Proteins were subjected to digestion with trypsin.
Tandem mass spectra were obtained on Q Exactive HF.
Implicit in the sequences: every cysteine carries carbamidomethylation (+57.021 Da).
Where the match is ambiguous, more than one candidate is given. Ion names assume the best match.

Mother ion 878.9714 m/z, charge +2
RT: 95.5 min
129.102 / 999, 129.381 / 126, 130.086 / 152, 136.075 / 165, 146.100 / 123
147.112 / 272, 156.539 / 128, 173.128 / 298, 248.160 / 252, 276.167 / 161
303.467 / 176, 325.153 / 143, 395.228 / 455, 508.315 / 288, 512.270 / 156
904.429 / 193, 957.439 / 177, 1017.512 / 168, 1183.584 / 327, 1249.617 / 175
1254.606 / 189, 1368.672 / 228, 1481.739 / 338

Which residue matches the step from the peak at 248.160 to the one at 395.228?
Observed 147.068, residue mass 147.068, matched to phenylalanine (F).

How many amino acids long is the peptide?
15 amino acid residues.

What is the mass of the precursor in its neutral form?
1755.928 Da, the result of (m/z minus 1.00728) times 2.

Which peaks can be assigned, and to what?
- 147.112: y1 +K
- 248.160: y2 +T
- 395.228: y3 +F
- 508.315: y4 +I
- 1183.584: y10
- 1368.672: y12 +NA
- 1481.739: y13 +I
- 276.167: b2 +KF
- 1249.617: b11
- 129.102: y1-H2O
- 130.086: y1-NH3

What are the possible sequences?
KFINASSMQEIIFTK
Estimated confidence: 99%

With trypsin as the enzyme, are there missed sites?
1, after K1.

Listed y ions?
y1, y2, y3, y4, y10, y12 and y13.

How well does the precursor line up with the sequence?
The mass error is +3.0 ppm, as the calculated m/z is 878.9687.

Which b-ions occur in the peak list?
b2 and b11.